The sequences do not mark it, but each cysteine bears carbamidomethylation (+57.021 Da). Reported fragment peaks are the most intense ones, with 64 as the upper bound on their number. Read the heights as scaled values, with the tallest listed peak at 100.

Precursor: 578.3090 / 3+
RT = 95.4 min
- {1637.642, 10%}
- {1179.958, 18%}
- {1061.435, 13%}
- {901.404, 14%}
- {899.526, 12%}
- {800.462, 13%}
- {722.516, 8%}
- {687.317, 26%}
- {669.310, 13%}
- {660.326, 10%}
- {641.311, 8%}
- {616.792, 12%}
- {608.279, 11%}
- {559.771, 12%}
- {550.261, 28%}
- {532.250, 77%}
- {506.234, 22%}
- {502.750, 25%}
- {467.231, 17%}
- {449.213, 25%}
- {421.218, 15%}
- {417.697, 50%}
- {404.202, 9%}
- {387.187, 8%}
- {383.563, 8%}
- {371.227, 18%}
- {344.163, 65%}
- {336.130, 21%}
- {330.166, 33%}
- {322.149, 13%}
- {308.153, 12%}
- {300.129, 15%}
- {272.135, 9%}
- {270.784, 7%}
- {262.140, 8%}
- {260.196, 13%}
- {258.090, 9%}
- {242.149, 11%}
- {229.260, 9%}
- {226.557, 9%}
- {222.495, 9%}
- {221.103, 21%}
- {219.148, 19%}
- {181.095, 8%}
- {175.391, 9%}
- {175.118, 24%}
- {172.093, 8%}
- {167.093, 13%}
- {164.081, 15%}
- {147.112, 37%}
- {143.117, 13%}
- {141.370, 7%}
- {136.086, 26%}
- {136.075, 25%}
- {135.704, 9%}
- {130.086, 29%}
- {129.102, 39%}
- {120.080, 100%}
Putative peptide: (+26.02)-HGDLTHFVANNLQLK
Confidence in the match: probable, 85%
Monoisotopic mass: 1731.9057 Da | Precursor mass error: -0.3 ppm | Bonds covered: 13 of 14 | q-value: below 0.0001 | Organism: Homo sapiens | Stretches of unproven order: L12-Q13
Assignments:
- 120.080: Imm-F
- 129.102: y1-18
- 130.086: y1-17
- 136.086: a1
- 147.112: y1
- 164.081: b1
- 221.103: b2
- 242.149: int(LQ)
- 260.196: y2
- 300.129: int(ANN)
- 330.166: int(DLT)
- 336.130: b3
- 344.163: b6^2
- 371.227: y3-17
- 387.187: int(GDLT)
- 417.697: b7^2
- 421.218: a4
- 449.213: b4
- 467.231: b8^2
- 502.750: b9^2
- 532.250: b5-18
- 550.261: b5
- 559.771: b10^2
- 608.279: b11-17^2
- 616.792: b11^2
- 669.310: b6-18
- 687.317: b6
- 800.462: y7
- 899.526: y8

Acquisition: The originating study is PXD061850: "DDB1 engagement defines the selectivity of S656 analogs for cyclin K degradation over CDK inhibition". Species sampled: Homo sapiens. Conditions of this sample: strain: OCI-AML5; material: cells. Digestion enzyme: trypsin. Peptides were fragmented with HCD and the spectra were recorded on Q Exactive HF.